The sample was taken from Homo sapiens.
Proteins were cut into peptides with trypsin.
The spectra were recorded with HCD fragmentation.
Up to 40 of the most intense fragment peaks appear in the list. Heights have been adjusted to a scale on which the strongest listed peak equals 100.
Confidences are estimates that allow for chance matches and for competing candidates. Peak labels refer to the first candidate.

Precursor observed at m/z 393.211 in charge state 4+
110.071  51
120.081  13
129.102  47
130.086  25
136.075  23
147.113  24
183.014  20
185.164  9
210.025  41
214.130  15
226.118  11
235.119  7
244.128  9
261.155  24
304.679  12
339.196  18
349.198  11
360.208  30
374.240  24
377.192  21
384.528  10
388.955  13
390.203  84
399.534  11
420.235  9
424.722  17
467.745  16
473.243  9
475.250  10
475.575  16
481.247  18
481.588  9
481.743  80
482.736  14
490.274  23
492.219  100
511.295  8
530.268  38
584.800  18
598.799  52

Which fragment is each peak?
{"y1+ +K": 147.113, "y2+ +N": 261.155, "y3+ +L": 374.240, "y4+ +H": 511.295, "y5++ +P": 304.679, "y8++ +TRN": 490.274, "y9+++ +V": 360.208, "b2+ +RG": 214.130, "b3+ +Y": 377.192, "b4+ +D": 492.219, "b7++ +VTR": 424.722, "b8++ +N": 481.743, "b9++ +P": 530.268, "b10++ +H": 598.799, "b10+++": 399.534, "y1-H2O+": 129.102, "y1-NH3+": 130.086, "y2-NH3+": 244.128, "a3+": 349.198, "precursor-NH3++++": 388.955, "internal PH": 235.119, "H immonium": 110.071, "Y immonium": 136.075}

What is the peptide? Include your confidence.
- RGYDVTRNPHLNK, 99%

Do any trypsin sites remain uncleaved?
The peptide has 2, after R1 and R7.